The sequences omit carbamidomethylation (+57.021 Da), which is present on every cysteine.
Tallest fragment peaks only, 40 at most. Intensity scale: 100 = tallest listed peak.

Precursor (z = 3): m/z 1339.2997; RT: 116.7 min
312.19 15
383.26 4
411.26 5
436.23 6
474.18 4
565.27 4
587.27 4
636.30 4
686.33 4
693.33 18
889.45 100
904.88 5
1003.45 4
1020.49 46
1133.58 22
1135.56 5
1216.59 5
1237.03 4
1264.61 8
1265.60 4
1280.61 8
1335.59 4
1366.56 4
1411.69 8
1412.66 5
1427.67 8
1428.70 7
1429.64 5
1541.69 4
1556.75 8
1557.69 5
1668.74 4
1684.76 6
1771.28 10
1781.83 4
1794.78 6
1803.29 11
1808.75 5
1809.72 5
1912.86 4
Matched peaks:
436.23,y3
565.27,y4
636.30,y5
693.33,y6
889.45,y8
1020.49,y9
1133.58,y10
1280.61,y11
1427.67,y12
1556.75,y13
1684.76,y14
1912.86,y16
1803.29,y32²⁺
312.19,b3
411.26,b4
1003.45,y9-NH3
1557.69,y28-H2O²⁺
1794.78,y32-NH3²⁺
1781.83,b33-H2O²⁺
383.26,a4
474.18,internal-PMMN
587.27,internal-PMMNI
686.33,internal-PMMNIV
Peptide: TLPVPMMNIVNGGEHADNNVDIQEFM[Oxidation]IMPVGAENFR
Match probability: 60%
Lower-ranked matches: TLPVPMM[Oxidation]NIVNGGEHADNNVDIQEFMIMPVGAENFR - 15%; TLPVPM[Oxidation]MNIVNGGEHADNNVDIQEFMIMPVGAENFR - 15%
Taxon: Bacillus atrophaeus | Precursor neutral mass: 4014.877 Da

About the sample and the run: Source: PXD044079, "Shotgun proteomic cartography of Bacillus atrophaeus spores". Material from Bacillus atrophaeus ATCC 9372 was analysed. Sample conditions: strain: ATCC 9372; material: spores; extract: SDS-PAGE single band, trypsin digest. Protease: trypsin. The peptides were measured on Q Exactive HF.